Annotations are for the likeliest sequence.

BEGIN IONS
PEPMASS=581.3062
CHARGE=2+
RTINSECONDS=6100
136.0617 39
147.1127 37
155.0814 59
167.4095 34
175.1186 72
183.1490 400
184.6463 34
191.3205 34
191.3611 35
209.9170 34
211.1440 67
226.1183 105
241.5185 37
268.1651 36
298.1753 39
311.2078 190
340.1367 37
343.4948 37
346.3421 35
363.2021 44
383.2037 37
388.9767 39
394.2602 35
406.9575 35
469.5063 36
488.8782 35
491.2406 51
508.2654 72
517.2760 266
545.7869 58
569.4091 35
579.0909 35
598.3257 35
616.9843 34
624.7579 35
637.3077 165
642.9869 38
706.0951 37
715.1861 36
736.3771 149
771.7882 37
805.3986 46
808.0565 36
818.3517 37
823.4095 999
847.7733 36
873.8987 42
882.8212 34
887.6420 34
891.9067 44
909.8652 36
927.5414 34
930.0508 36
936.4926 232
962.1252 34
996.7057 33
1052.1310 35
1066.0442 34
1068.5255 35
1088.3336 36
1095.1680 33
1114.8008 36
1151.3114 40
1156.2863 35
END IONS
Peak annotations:
y6 823.4095
int PI-CO 183.1490
y8^2 517.2760
y7 936.4926
y4 637.3077
y5 736.3771
b3 226.1183
y1 175.1186
y3 508.2654
int PI 211.1440
int GP 155.0814
y9^2 545.7869
y3-NH3 491.2406
y6-H2O 805.3986
int PIS 298.1753
int GPI 268.1651
Putative IDs:
#1 AGPISVEWFR (very high, 99%)
Molecular formula: C55H80N14O14
Calculated monoisotopic mass: 1160.5978 Da
Intensity explained: 60%
Backbone bonds with an ion: 8 of 9
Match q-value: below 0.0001
Source protein: acetate--CoA ligase (CHLRE_01g055408v5, A8JCQ8)
Position in protein: 107-116
Residues whose order the peaks leave open: W8-F9

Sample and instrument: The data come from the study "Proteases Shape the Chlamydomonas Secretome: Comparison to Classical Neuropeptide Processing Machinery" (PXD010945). Organism(s): Chlamydomonas reinhardtii. Recorded for this sample: material: soluble secretome of mating gametes; extract: SDS-PAGE gel slice, tryptic digest. Protease for the digest: trypsin. Measured on Orbitrap Fusion.